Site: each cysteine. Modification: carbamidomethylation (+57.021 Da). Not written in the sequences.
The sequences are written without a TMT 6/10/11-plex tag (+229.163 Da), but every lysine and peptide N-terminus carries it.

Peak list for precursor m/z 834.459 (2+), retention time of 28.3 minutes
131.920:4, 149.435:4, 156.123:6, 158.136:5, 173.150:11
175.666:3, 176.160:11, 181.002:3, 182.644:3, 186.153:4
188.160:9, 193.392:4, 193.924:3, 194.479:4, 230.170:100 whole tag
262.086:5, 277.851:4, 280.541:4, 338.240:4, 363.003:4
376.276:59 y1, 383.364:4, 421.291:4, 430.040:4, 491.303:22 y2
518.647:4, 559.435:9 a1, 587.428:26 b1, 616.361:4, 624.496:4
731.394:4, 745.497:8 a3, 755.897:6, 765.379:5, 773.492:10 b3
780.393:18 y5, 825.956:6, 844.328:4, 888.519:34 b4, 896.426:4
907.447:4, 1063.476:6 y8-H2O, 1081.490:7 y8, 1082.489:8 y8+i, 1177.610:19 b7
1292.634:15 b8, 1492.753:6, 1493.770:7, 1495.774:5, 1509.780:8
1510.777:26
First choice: KGEDSSDDK
Estimated confidence: secure, 99%
Elemental formula: C61[13C]12H121N14[15N]3O26
Calculated monoisotopic mass: 1666.8982 Da
Matched intensity: 63%
Bonds covered: 5 of 8
Neutral mass: 1666.903 Da

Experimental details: The sample was sourced from Mus musculus. Experimental condition: material: spinal cord, Triton X-100 insoluble fraction; extract: 0.5% Triton X-100 insoluble fraction. Cleavage enzyme: trypsin. Data were collected on Orbitrap Fusion Lumos.